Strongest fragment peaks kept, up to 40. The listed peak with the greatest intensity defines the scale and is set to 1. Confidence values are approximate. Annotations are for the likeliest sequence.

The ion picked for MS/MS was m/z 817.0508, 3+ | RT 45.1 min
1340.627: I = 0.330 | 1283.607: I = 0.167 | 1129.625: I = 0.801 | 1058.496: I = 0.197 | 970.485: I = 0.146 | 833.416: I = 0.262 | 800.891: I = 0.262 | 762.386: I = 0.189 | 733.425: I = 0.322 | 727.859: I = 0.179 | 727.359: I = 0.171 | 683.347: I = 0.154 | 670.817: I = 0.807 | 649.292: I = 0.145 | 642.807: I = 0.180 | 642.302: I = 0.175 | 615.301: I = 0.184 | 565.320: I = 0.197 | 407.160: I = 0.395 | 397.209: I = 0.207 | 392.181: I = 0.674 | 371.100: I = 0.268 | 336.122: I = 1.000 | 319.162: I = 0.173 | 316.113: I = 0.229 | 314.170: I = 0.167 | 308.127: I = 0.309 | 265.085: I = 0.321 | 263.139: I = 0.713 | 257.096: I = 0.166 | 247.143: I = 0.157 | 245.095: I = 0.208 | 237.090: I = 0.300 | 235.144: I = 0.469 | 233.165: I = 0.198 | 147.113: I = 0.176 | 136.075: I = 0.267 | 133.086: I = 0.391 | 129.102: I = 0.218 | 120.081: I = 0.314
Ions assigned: y1+ +K at 147.113, y3+ +GD at 319.162, y6+ +QAM at 649.292, y7+ +I at 762.386, y8+ +A at 833.416, y9+ +H at 970.485, y12+ +PDT at 1283.607, y12++ at 642.302, y13+ +G at 1340.627, y13++ at 670.817, y14++ +I at 727.359, y15++ +F at 800.891, b2+ +C[Trioxidation]L at 265.085, b3+ +A at 336.122, b4+ +A at 407.160, y1-H2O+ at 129.102, a2+ at 237.090, a3+ at 308.127, internal-VF at 247.143, internal-DVV at 314.170, internal-AED at 316.113, imm. F at 120.081, y12++ M+1 at 642.807, y14++ M+1 at 727.859
Ranked matches:
1. C[Trioxidation]LAAEDVVFIGPDTHAIQAMGDK [0.90]
Chemical formula: C104H165N27O37S2
Explained intensity: 56%
Bond coverage: 13 of 22
Source protein: Propionyl-CoA carboxylase alpha chain, mitochondrial (PCCA, P05165)
Protein positions: 155-177

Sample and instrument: Species sampled: Homo sapiens. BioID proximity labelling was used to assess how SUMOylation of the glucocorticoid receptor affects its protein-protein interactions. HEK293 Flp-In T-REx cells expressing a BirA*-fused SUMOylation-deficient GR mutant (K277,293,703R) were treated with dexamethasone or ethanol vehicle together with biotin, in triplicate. Digestion was done with trypsin. Instrument: LTQ Orbitrap Elite, HCD.